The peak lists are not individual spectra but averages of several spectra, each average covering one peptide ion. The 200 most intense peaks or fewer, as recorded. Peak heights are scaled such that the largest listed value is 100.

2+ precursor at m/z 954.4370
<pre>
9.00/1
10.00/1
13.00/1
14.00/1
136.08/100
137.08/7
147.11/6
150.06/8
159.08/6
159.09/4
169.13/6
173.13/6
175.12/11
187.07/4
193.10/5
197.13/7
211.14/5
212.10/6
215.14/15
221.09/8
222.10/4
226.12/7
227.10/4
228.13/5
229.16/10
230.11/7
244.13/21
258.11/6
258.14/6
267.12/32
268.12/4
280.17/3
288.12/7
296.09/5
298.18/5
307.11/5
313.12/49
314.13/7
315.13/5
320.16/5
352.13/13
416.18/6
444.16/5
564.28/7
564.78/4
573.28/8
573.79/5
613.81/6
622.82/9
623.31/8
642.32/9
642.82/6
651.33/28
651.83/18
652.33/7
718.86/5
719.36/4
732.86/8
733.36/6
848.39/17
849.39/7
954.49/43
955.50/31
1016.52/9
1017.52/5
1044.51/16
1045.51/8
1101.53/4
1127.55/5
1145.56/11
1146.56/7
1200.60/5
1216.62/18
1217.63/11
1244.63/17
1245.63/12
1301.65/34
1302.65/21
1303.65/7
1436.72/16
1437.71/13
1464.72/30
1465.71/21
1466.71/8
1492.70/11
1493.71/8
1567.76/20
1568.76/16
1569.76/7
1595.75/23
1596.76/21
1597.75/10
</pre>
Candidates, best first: {"TGEQFERPVTVGYMYM": "very high, 99%"}
PTMs: none; Monoisotopic mass: 1906.8594 Da; Explained intensity: 77%; Backbone bonds with an ion: 11 of 15; Protein match: DNA-directed RNA polymerase subunit beta (rpoB, P0A8V2); Protein positions: 1217-1232; Organism: Escherichia coli; Order taken from the database: T1-G2, F5-R7, P8-V9
Marked peaks: 150.06: y1 +M, 313.12: y2 +Y, 444.16: y3 +M, 1492.70: y12, 159.08: b2 +TG, 288.12: b3 +E, 416.18: b4 +Q, 848.39: b7 +FER, 1044.51: b9 +PV, 1145.56: b10 +T, 573.28: b10^2, 1244.63: b11 +V, 622.82: b11^2, 1301.65: b12 +G, 651.33: b12^2, 1464.72: b13 +Y, 732.86: b13^2, 1595.75: b14 +M, 1127.55: b10-18, 564.28: b10-18^2, 613.81: b11-18^2, 642.32: b12-18^2, 1016.52: a9, 1216.62: a11, 1436.72: a13, 1567.76: a14, 169.13: int PV-28, 187.07: int GE, 193.10: int GY-28, 197.13: int PV, 221.09: int GY, 230.11: int EQ-28, 258.11: int EQ, 258.14: int TVG, 280.17: int PVT-18, 298.18: int PVT, 315.13: int GEQ, 320.16: int VGY, 352.13: int GYM, 136.08: Imm-Y, 137.08: Imm-Y 13C, 314.13: y2 13C, 564.78: b10-18^2 13C, 573.79: b10^2 13C, 623.31: b11^2 13C, 642.82: b12-18^2 13C, 651.83: b12^2 13C, 652.33: b12^2 13C2, 733.36: b13^2 13C, 849.39: b7 13C, 1017.52: a9 13C, 1045.51: b9 13C, 1146.56: b10 13C, 1217.63: a11 13C, 1245.63: b11 13C, 1302.65: b12 13C, 1303.65: b12 13C2, 1437.71: a13 13C, 1465.71: b13 13C, 1466.71: b13 13C2, 1493.71: y12 13C, 1568.76: a14 13C, 1569.76: a14 13C2, 1596.76: b14 13C, 1597.75: b14 13C2

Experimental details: Sample from Escherichia coli. Peptides were fragmented with HCD.